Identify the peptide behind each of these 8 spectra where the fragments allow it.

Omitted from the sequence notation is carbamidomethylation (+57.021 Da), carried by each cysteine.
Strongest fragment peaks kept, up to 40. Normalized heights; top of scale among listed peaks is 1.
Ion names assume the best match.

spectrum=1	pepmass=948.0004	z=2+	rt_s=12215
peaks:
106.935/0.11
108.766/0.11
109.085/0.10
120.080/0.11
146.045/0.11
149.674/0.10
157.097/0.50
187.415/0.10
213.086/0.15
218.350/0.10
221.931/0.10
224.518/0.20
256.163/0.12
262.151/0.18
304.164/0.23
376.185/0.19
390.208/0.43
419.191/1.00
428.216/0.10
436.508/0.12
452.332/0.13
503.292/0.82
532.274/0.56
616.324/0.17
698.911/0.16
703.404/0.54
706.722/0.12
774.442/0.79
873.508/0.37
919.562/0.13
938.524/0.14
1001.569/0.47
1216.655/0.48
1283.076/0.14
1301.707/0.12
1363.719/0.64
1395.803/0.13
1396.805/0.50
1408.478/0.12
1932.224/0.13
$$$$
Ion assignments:
y2 +SR 262.15
y3 +Q 390.21
y4 +I 503.29
y6 +TV 703.40
y7 +A 774.44
y8 +V 873.51
y9 +Q 1001.57
y11 +SQ 1216.66
y12 +F 1363.72
b1 +[Carbamyl]-L 157.10
b2 +F 304.16
b3 +D 419.19
b4 +I 532.27
FDI internal 376.19
imm(F) 120.08
Peptide call: [Carbamyl]-LFDIFSQQVATVIQSR
Probability correct: 0.99
Also possible: n/a
Error: -4.5 ppm
Explained intensity: 68%
Bond coverage: 12 of 15
Order not fixed by the main ion series: S6-Q7, T11-V12, S15-R16

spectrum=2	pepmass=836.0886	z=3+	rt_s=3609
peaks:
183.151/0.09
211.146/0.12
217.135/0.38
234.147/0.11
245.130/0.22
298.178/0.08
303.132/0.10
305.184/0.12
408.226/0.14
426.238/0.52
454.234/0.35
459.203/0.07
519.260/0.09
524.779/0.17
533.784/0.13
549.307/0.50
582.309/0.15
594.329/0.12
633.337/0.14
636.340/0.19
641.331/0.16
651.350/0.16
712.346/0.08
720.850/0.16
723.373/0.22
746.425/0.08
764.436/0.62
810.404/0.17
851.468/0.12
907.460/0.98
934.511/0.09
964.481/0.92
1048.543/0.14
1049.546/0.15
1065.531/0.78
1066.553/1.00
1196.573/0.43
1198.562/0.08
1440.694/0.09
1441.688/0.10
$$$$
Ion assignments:
y2 +SK 234.15
y3 +A 305.18
y5 +PF 549.31
y6 +S 636.34
y7 +S 723.37
y8 +S 810.40
y9 +P 907.46
y9(2+) 454.23
y10 +G 964.48
y11 +T 1065.53
y12 +M 1196.57
y14 +PF 1440.69
y14(2+) 720.85
b2 +PL 211.15
b3 +S 298.18
b4 +Q 426.24
b6 +PA 594.33
b7 +G 651.35
b8 +I 764.44
b9 +S 851.47
b11 +TN 1066.55
b4-H2O 408.23
b7-H2O 633.34
b8-H2O 746.43
b10-H2O 934.51
b11-H2O 1048.54
a2 183.15
PF-CO internal 217.14
PF internal 245.13
STN internal 303.13
b11-H2O M+1 1049.55
y14 M+1 1441.69
Peptide call: PLSQPAGISTNPFMTGPSSSPFASK
Probability correct: 0.99
Also possible: n/a
Error: +9.2 ppm
Explained intensity: 91%
Bond coverage: 18 of 24
Order not fixed by the main ion series: P1-L2, P5-A6, T10-N11, P12-F13, P21-F22, S24-K25

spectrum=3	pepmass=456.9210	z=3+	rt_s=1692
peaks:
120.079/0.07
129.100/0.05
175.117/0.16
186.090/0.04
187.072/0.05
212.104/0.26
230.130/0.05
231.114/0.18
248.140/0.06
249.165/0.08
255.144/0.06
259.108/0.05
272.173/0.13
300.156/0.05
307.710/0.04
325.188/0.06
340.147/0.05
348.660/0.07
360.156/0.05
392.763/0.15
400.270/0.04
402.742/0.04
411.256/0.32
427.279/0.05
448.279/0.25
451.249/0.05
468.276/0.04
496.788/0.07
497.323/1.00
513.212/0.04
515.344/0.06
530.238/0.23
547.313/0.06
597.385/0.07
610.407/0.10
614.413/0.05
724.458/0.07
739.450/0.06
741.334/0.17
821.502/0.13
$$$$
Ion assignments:
y1 +R 175.12
y2 +P 272.17
y3 +K 400.27
y4 +P 497.32
y4(2+) 249.17
y5 +I 610.41
y7 +PN 821.50
y7(2+) 411.26
y8(2+) +N 468.28
y9(2+) +G 496.79
y10(2+) +T 547.31
y2-NH3 255.14
y7-NH3(2+) 402.74
b2-NH3 259.11
b3-NH3 360.16
b5-H2O 530.24
b7-H2O 741.33
a2 248.14
precursor-NH3(3+) 451.25
NP internal 212.10
PNI internal 325.19
Peptide call: QFTGNPNIPKPR
Probability correct: 0.99
Also possible: n/a
Error: +7.4 ppm
Explained intensity: 68%
Bond coverage: 9 of 11
Order not fixed by the main ion series: Q1-F2, P6-N7

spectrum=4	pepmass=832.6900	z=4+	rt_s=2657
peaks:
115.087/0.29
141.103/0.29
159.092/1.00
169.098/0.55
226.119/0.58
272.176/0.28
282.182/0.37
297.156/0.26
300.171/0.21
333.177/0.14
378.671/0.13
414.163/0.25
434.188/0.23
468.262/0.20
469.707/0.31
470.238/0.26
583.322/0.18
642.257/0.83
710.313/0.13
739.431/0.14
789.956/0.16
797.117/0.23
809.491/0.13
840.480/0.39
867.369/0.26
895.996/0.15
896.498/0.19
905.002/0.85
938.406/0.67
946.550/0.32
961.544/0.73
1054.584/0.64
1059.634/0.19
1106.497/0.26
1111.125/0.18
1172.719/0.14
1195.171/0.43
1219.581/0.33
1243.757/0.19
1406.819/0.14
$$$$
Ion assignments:
y3 +EGK 333.18
y4 +H 470.24
y5 +L 583.32
y7 +LL 809.49
y8 +H 946.55
y9 +L 1059.63
y10 +L 1172.72
y11 +A 1243.76
y12 +Y 1406.82
y13(2+) +A 739.43
y14(2+) +T 789.96
y15(2+) +T 840.48
y16(2+) +E 905.00
y17(2+) +I 961.54
y18(2+) +W 1054.58
y19(2+) +L 1111.13
y21(2+) +PA 1195.17
y21(3+) 797.12
b4 414.16
b6 +PM 642.26
b8 +PQ 867.37
b9 +A 938.41
b11 +PA 1106.50
b12 +L 1219.58
y16-H2O(2+) 896.00
AP-CO internal 141.10
AP internal 169.10
PQ internal 226.12
LW-CO internal 272.18
PAL internal 282.18
PQA internal 297.16
LW internal 300.17
PALW internal 468.26
imm(W) 159.09
y16-H2O(2+) M+1 896.50
Peptide call: NPSDPMPQAPALWIETTAYALLHLLLHEGK isolated at M+1
Probability correct: 0.90
Also possible: n/a
Explained intensity: 92%
Bond coverage: 20 of 29
Order not fixed by the main ion series: N1-D4, P5-M6, P7-Q8, P10-A11, E28-K30

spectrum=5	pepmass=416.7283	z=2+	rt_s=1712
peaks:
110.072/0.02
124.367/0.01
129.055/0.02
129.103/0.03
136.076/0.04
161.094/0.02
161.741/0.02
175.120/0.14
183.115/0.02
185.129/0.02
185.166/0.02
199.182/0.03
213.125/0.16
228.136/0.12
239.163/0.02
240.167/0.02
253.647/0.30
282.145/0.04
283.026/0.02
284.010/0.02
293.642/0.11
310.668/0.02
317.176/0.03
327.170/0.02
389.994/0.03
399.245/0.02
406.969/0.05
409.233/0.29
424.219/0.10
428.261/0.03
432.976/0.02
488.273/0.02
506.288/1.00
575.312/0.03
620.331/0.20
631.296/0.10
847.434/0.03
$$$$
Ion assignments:
y1 +R 175.12
y3 +PH 409.23
y4 +P 506.29
y4(2+) 253.65
y5 +N 620.33
y5(2+) 310.67
b2 +[Acetyl]-GL 213.13
b3 +N 327.17
b4 +P 424.22
y4-H2O 488.27
a2 185.13
LN internal 228.14
imm(H) 110.07
Peptide call: [Acetyl]-GLNPPHR
Probability correct: 0.95
Also possible: n/a
Error: +8.3 ppm
Explained intensity: 76%
Bond coverage: 4 of 6
Order not fixed by the main ion series: G1-L2, P5-H6

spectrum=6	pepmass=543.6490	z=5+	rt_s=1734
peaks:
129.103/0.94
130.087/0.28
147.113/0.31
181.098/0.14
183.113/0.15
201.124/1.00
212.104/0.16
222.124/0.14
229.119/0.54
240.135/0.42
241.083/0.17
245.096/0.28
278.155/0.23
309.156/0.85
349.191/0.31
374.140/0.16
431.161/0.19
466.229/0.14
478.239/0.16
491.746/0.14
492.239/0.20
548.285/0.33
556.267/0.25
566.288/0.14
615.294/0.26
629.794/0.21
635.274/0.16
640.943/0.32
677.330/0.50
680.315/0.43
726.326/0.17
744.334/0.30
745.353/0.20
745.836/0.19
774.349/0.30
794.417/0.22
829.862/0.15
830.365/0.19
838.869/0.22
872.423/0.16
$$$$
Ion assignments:
y1 +K 147.11
y2 +M 278.16
y3 +A 349.19
y4 +E 478.24
y5 +H 615.29
y6 +E 744.33
y7 +K 872.42
y10(2+) +EEQ 629.79
y11(2+) +T 680.32
y12(2+) +M 745.84
y13(2+) +G 774.35
y14(2+) +E 838.87
y16(3+) +PM[Oxidation] 640.94
b2 +VE 229.12
b7 794.42
y1-H2O 129.10
y1-NH3 130.09
y6-H2O 726.33
y8-H2O(2+) 491.75
y8-NH3(2+) 492.24
y9-H2O(2+) 556.27
y14-H2O(2+) 829.86
y14-NH3(2+) 830.37
b5-NH3 566.29
a2 201.12
PN internal 212.10
PM[Oxidation] internal 245.10
PPN internal 309.16
PM[Oxidation]E internal 374.14
PM[Oxidation]EG internal 431.16
Peptide call: VEEKPPNPM[Oxidation]EGMTEEQKEHEAMK
Probability correct: 0.99
Also possible: n/a
Error: +1.9 ppm
Explained intensity: 80%
Bond coverage: 14 of 22
Order not fixed by the main ion series: V1-E2, E3-N7, P8-M9, E14-Q16

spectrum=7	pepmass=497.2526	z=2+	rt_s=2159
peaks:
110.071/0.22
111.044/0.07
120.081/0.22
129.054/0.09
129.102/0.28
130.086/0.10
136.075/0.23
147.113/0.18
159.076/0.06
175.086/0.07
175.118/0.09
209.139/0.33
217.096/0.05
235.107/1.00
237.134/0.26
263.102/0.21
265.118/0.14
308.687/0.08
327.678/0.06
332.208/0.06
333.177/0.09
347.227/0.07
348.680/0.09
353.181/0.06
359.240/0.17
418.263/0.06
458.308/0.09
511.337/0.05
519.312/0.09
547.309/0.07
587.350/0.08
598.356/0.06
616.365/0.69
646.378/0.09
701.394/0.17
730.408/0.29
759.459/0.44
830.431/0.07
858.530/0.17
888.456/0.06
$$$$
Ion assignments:
y1 +K 147.11
y3 +TV 347.23
y4 +A 418.26
y5 +T 519.31
y6 +P 616.37
y6(2+) 308.69
y7 +N 730.41
b2 +DF 263.10
y1-H2O 129.10
y1-NH3 130.09
y6-H2O 598.36
a2 235.11
imm(F) 120.08
Peptide call: DFNPTATVK isolated at M+1
Probability correct: 0.90
Also possible: n/a
Explained intensity: 49%
Bond coverage: 6 of 8
Order not fixed by the main ion series: D1-F2, T7-V8

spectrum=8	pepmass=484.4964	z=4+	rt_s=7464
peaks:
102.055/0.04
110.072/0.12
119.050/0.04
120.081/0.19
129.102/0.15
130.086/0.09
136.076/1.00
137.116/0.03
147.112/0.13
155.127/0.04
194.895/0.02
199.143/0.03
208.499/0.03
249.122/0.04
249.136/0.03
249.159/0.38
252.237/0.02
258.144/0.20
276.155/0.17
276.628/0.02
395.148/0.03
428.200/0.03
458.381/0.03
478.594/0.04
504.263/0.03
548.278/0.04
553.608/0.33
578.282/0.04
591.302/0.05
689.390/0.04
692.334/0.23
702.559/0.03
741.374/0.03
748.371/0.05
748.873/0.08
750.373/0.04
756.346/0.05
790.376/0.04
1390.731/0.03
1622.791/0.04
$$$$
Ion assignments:
y1 +K 147.11
y2 +E 276.16
y4 +ID 504.26
y6 +DH 756.35
y12(2+) 748.37
y13(3+) +Y 553.61
y14(3+) +L 591.30
y1-H2O 129.10
y1-NH3 130.09
y2-H2O 258.14
a2 249.16
imm(E) 102.06
imm(H) 110.07
imm(Y) 136.08
Peptide call: YLYLRNN[Deamidated]QIDHIDEK
Probability correct: 0.40
Also possible: YLYLRN[Deamidated]NQIDHIDEK, probability 0.35; YLYLRNNQ[Deamidated]IDHIDEK, probability 0.25
The peaks do not settle the modification site.

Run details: The sample under study is from Homo sapiens. Cleaved with trypsin. Fragmentation: HCD.